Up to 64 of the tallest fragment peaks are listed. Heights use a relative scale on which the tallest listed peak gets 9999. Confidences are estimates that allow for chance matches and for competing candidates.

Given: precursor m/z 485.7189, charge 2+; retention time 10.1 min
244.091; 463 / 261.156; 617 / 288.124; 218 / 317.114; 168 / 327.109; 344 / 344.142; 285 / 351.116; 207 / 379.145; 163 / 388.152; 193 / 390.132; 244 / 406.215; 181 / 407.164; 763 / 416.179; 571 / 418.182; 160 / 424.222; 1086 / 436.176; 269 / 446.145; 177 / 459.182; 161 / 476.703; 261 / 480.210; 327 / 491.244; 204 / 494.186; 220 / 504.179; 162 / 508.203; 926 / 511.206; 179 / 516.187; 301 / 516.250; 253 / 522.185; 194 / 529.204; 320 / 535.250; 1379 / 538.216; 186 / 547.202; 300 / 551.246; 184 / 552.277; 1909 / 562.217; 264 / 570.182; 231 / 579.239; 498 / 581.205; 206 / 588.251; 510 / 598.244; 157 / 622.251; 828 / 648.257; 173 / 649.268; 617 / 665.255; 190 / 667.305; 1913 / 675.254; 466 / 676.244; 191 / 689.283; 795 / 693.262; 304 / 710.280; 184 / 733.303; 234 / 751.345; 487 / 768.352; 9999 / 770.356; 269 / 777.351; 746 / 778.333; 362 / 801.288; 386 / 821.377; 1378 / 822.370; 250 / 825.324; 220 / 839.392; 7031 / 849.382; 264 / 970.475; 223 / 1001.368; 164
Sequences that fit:
#1 MATDQYNK (99%)
Calculated mass: 969.4226 Da
Precursor error: +0.7 ppm
Intensity explained: 66%
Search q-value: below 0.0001
Precursor neutral mass: 969.423 Da
Order taken from the database: N7-K8
Ion assignments: 244.09 [int. DQ] | 261.16 [y2] | 416.18 [int. ATDQ] | 424.22 [y3] | 508.20 [int. TDQY] | 529.20 [b5-H2O] | 535.25 [y4-NH3] | 552.28 [y4] | 667.31 [y5] | 693.26 [b6-NH3] | 710.28 [b6] | 768.35 [y6] | 821.38 [y7-H2O] | 822.37 [y7-NH3] | 839.39 [y7]

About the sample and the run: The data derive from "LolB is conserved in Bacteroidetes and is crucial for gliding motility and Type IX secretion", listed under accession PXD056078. The sample was sourced from Flavobacterium johnsoniae. Protease: trypsin. The spectra were recorded on timsTOF Pro.